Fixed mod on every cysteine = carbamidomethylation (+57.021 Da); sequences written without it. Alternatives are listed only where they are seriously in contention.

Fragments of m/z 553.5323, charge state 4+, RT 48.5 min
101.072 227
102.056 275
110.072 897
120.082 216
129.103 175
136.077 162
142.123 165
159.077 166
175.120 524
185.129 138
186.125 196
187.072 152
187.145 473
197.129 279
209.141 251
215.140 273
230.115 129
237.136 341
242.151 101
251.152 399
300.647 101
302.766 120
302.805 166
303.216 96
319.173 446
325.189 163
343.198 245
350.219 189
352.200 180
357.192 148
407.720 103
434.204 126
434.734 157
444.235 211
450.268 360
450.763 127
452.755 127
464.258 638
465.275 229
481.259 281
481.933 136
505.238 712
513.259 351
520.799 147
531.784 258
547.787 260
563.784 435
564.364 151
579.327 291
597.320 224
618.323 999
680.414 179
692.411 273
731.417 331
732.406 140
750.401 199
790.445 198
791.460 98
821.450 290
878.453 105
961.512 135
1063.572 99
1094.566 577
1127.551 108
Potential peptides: {"LTQIETGENVTGM[Oxidation]ELEFKR": 0.99}
Formula: C94H155N25O34S
Precursor mass error: +5.1 ppm
Explained intensity: 31%
Backbone bonds with an ion: 9 of 18
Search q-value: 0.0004
Order not fixed by the main ion series: L1-T2, I4-V10, G12-M13, E16-F17
Marked peaks:
| m/z | ion |
|---|---|
| 175.12 | y(1) |
| 303.22 | y(2) |
| 579.33 | y(4) |
| 692.41 | y(5) |
| 821.45 | y(6) |
| 513.26 | y(8)^2 |
| 563.78 | y(9)^2 |
| 215.14 | b(2) |
| 343.20 | b(3) |
| 961.51 | y(8)-CH4SO |
| 481.26 | y(8)-CH4SO^2 |
| 531.78 | y(9)-CH4SO^2 |
| 197.13 | b(2)-H2O |
| 325.19 | b(3)-H2O |
| 187.15 | a(2) |
| 101.07 | immonium Q |
| 102.06 | immonium E |
| 120.08 | immonium F |
Probable second peptide in the scan: ITLHVPEHLIADGSR [z=3] - y(3) 319.17, y(4) 434.20, y(5) 505.24, y(6) 618.32, b(7) 790.45, y(10) 1094.57

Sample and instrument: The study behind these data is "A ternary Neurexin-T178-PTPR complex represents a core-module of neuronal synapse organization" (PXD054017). Species in the dataset: Mus musculus and Rattus norvegicus. Enzymatic digestion was performed using trypsin. Acquired with HCD fragmentation.